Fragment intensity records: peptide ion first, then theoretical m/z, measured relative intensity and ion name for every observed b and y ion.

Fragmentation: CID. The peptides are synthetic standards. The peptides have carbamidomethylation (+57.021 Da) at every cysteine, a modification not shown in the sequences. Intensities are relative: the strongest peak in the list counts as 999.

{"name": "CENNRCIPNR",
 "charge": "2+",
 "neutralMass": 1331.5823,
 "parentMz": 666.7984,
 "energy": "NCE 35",
 "data": [[522.721, 999, "b8^2+"], [386.215, 826, "y3"], [947.382, 557, "b7"], [659.329, 423, "y5"], [1158.478, 403, "b9"], [499.299, 173, "y4"], [834.298, 173, "b6"], [465.240, 154, "y7^2+"], [586.783, 115, "y9^2+"], [815.430, 96, "y6"], [674.267, 77, "b5"], [290.081, 58, "b2"], [404.123, 58, "b3"], [408.219, 38, "y6^2+"], [474.195, 38, "b7^2+"], [518.166, 38, "b4"], [929.473, 38, "y7"], [417.653, 19, "b6^2+"]]}

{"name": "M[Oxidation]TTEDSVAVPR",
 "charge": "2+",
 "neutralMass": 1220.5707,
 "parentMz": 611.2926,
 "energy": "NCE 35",
 "data": [[272.172, 999, "y2"], [950.414, 360, "b9"], [442.277, 350, "y4"], [371.240, 340, "y3"], [594.208, 240, "b5"], [973.495, 220, "y9"], [743.405, 200, "y7"], [872.447, 180, "y8"], [851.345, 150, "b8"], [628.378, 140, "y6"], [249.090, 130, "b2"], [541.346, 90, "y5"], [780.308, 60, "b7"], [372.206, 50, "y7^2+"], [479.181, 50, "b4"], [175.119, 20, "y1"], [350.138, 20, "b3"], [681.240, 20, "b6"], [1074.543, 20, "y10"]]}

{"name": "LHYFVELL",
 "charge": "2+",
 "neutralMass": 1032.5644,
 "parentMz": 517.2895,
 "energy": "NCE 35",
 "data": [[451.742, 999, "b7^2+"], [902.477, 599, "b7"], [789.393, 380, "b6"], [245.186, 160, "y2"], [660.350, 150, "b5"], [460.747, 140, "y7^2+"], [374.229, 80, "y3"], [473.297, 60, "y4"], [395.200, 30, "b6^2+"], [251.150, 20, "b2"], [414.214, 20, "b3"], [561.282, 20, "b4"], [783.429, 20, "y6"]]}

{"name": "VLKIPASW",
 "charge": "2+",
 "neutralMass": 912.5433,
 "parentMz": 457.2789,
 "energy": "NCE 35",
 "data": [[701.398, 999, "y6"], [709.461, 300, "b7"], [213.160, 280, "b2"], [292.129, 210, "y2"], [573.303, 190, "y5"], [205.097, 170, "y1"], [622.429, 140, "b6"], [341.255, 120, "b3"], [814.482, 80, "y7"], [551.392, 30, "b5"], [363.166, 20, "y3"], [407.745, 10, "y7^2+"]]}